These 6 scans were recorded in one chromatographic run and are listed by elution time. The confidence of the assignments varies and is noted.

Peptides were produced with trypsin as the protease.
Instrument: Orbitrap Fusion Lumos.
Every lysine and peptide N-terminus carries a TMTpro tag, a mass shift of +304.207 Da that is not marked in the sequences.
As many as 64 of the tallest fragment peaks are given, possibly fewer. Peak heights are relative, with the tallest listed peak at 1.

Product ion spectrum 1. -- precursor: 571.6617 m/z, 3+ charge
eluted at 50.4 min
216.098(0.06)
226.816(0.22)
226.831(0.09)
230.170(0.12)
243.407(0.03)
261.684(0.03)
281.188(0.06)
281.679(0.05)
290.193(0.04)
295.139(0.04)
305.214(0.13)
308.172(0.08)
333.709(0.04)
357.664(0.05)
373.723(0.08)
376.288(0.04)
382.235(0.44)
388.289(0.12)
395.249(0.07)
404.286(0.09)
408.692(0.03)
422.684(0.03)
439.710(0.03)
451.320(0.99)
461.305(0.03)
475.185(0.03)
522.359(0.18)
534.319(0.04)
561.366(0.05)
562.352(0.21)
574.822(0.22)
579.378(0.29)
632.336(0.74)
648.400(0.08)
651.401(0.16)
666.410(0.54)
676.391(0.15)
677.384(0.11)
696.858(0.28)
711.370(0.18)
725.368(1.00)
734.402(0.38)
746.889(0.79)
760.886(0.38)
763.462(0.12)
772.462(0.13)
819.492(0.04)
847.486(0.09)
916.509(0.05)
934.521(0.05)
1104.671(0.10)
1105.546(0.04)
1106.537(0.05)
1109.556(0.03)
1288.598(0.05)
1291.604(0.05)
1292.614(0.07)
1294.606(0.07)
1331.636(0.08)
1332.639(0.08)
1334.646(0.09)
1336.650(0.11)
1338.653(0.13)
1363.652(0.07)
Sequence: VTGDGLSQEAK (high, 98%)
Theoretical neutral mass: 1711.9602 Da
Share of listed intensity explained: 25%
Marked peaks:
- y2^2, 261.684
- tag ion, 305.214
- a1, 376.288
- b1, 404.286
- y1, 451.320
- y2, 522.359
- b3, 562.352
- y3, 651.401
- b4, 677.384
- b5, 734.402
- a6, 819.492
- b6, 847.486
- b7-18, 916.509
- b7, 934.521

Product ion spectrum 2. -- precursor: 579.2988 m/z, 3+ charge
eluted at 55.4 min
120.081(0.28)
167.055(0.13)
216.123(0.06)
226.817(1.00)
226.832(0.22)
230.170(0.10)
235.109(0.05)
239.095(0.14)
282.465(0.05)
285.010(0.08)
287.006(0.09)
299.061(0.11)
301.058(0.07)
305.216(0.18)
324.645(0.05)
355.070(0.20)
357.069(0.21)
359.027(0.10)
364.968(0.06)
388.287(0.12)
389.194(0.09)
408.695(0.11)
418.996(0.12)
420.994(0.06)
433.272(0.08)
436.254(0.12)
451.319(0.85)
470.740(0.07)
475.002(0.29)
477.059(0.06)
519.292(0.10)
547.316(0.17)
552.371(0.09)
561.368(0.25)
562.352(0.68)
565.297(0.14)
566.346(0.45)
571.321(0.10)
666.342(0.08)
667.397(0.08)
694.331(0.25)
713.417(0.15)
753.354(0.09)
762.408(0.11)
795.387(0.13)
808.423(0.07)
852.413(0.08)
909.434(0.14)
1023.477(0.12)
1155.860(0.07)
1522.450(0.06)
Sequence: MT(fo)ETGGNFDK (medium, 65%); alternatively MTET(fo)GGNFDK (very low, 20%)
Marked peaks under the best match:
- imm. F, 120.081
- tag ion, 305.216
- b1, 436.254
- y1, 451.319
- b2, 565.297
- y2, 566.346
- a3, 666.342
- b3, 694.331
- y3, 713.417
- b4, 795.387
- b5, 852.413
- b6, 909.434
- b7, 1023.477

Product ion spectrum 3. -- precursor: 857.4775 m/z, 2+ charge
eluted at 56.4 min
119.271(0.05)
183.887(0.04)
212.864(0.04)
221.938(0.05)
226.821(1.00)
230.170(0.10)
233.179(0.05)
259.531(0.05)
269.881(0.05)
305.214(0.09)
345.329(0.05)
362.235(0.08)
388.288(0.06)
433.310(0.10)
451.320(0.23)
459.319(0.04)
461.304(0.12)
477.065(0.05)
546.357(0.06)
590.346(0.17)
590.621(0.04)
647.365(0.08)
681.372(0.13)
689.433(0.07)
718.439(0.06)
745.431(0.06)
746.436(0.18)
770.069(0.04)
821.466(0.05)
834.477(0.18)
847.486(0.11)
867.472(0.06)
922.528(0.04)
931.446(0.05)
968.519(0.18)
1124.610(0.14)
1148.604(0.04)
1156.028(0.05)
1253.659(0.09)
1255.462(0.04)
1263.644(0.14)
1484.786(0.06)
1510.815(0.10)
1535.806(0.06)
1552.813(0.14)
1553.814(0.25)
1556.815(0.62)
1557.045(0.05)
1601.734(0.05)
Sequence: GVEGVTSVS(fo)DK (fairly high, 90%)
Theoretical neutral mass: 1712.9442 Da
Share of listed intensity explained: 36%
Marked peaks:
- tag ion, 305.214
- b1, 362.235
- a2, 433.310
- y1, 451.320
- b2, 461.304
- b3, 590.346
- b4, 647.365
- y3, 681.372
- a5, 718.439
- b5, 746.436
- b6, 847.486
- y5, 867.472
- y6, 968.519
- y8, 1124.610
- b9, 1148.604
- y9, 1253.659
- b10, 1263.644

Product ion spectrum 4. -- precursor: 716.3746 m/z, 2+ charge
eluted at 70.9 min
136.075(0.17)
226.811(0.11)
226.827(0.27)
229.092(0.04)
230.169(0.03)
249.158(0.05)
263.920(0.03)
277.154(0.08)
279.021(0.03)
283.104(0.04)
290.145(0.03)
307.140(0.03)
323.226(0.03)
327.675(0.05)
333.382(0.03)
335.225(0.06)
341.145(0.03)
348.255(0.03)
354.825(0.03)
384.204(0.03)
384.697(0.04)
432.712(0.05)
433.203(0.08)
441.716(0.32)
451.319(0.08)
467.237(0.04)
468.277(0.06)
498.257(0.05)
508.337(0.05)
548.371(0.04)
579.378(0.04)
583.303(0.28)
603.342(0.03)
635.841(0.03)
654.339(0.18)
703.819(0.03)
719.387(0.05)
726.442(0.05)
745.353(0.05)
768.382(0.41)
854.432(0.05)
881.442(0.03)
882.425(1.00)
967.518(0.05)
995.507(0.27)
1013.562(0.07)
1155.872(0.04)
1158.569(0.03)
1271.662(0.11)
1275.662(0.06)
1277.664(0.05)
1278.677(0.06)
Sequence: YDANNIYLAA (high, 99%)
Theoretical neutral mass: 1430.7366 Da
Share of listed intensity explained: 56%
Marked peaks:
- imm. Y, 136.075
- int NN, 229.092
- int IY-28, 249.158
- int IY, 277.154
- b1, 468.277
- b2, 583.303
- b3, 654.339
- b4, 768.382
- a5, 854.432
- b5, 882.425
- a6, 967.518
- b6, 995.507
- b7, 1158.569
- b8, 1271.662

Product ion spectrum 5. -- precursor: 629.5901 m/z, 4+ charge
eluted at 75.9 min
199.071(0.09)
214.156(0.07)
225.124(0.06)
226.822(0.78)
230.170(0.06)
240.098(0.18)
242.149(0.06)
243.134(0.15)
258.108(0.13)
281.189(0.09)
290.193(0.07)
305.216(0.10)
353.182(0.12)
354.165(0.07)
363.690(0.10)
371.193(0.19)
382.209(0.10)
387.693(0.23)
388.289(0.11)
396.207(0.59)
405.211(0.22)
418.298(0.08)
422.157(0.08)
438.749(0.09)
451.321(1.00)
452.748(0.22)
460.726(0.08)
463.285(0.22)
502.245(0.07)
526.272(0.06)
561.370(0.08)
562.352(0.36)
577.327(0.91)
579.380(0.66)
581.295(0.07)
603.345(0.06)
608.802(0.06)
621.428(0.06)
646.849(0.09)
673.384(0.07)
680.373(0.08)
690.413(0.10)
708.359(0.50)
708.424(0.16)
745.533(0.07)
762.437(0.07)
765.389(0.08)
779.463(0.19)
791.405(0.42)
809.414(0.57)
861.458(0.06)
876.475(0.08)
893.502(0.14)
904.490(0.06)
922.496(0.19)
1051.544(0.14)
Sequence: SANMTLEQLESLNAEQK as its M+1 isotope (high, 99%)
Theoretical neutral mass: 2513.3292 Da
Share of listed intensity explained: 60%
Marked peaks:
- int QL-28, 214.156
- int LE-18, 225.124
- int EQ-18, 240.098
- int QL, 242.149
- int LE, 243.134
- int EQ, 258.108
- y2^2, 290.193
- tag ion, 305.216
- int LEQ-18, 353.182
- int LEQ, 371.193
- y1, 451.321
- b2, 463.285
- y2-18, 561.370
- y2-17, 562.352
- b3, 577.327
- y2, 579.380
- y3-18, 690.413
- y3, 708.424
- y4-17, 762.437
- y4, 779.463
- b5-18, 791.405
- b5, 809.414
- y5-17, 876.475
- y5, 893.502
- b6-18, 904.490
- b6, 922.496
- b7, 1051.544

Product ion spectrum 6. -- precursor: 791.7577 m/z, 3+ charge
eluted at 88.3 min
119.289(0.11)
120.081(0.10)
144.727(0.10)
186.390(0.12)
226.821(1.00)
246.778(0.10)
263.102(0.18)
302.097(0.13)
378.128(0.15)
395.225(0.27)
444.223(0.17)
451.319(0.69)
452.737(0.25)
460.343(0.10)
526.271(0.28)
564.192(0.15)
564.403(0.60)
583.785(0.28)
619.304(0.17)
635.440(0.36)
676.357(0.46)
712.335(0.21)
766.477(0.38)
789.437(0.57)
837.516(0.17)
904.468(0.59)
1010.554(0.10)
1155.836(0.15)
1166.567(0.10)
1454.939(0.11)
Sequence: QQN(deam)IDFDADALAMALK (low, 55%); alternatively QQ(deam)NIDFDADALAMALK (very low, 25%); alternatively Q(deam)QNIDFDADALAMALK (very low, 15%)
Taxon: Bdellovibrio bacteriovorus
Marked peaks under the best match:
- imm. F, 120.081
- int DF, 263.102
- int DAD, 302.097
- int DFD, 378.128
- y1, 451.319
- y2, 564.403
- y3, 635.440
- b3, 676.357
- y4, 766.477
- b4, 789.437
- y5, 837.516
- b5, 904.468
- b7, 1166.567